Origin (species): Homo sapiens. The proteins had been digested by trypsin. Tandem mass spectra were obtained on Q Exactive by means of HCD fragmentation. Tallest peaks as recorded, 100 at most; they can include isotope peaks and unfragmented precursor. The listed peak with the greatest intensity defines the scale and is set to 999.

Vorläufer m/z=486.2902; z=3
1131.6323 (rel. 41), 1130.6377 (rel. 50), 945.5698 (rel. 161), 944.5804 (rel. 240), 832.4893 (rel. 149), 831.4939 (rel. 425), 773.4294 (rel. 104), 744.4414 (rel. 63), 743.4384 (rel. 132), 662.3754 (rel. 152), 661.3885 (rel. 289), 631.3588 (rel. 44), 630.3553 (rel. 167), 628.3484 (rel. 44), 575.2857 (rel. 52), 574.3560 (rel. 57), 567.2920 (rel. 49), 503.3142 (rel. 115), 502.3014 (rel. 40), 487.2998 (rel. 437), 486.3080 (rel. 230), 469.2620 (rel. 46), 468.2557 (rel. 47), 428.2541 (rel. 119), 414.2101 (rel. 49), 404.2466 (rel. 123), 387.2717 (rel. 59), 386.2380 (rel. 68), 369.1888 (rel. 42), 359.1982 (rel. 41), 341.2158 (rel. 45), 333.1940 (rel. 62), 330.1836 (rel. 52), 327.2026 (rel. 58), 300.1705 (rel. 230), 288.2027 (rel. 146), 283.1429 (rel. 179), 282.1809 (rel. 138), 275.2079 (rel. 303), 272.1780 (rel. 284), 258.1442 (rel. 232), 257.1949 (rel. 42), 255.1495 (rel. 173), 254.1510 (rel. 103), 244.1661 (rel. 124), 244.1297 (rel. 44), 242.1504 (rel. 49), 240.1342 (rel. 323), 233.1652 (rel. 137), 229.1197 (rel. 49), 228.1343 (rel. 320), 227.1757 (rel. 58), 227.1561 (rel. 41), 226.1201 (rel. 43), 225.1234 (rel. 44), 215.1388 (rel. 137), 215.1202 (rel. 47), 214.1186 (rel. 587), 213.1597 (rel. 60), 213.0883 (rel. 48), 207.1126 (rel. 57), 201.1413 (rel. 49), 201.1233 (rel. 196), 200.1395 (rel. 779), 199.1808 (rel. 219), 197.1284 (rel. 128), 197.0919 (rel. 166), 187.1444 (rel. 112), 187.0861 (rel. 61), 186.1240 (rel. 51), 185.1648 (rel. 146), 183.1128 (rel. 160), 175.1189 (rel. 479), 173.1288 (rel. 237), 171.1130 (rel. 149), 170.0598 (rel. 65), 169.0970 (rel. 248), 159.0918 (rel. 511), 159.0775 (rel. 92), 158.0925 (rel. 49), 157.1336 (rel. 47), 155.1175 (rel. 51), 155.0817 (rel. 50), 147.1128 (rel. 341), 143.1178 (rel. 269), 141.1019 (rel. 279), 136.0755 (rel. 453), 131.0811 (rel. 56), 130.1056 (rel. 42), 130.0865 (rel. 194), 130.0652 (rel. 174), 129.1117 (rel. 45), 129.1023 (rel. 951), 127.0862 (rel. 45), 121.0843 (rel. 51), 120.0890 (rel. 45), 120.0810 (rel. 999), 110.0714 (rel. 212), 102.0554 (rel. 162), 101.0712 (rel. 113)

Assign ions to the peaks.
147.1128  y1 +K
275.2079  y2 +K
404.2466  y3 +E
503.3142  y4 +V
574.3560  y5 +A
661.3885  y6 +S
831.4939  y8 +GL
944.5804  y9 +L
214.1186  b2 +VN
327.2026  b3 +I
129.1023  y1-H2O
130.0865  y1-NH3
257.1949  y2-H2O
386.2380  y3-H2O
197.0919  b2-NH3
186.1240  a2
240.1342  int. GLS-H2O
258.1442  int. GLS
102.0554  immonium E
159.0918  immonium W
215.1202  b2 M+1

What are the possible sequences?
VNIWLGLSAVEKK
ID confidence: 99%
Likely also present: NLLQDVLR [z=2] - y1 175.1189, b2 228.1343, y2 288.2027, b3 341.2158, y3 387.2717, y4 502.3014, y5 630.3553, y6 743.4384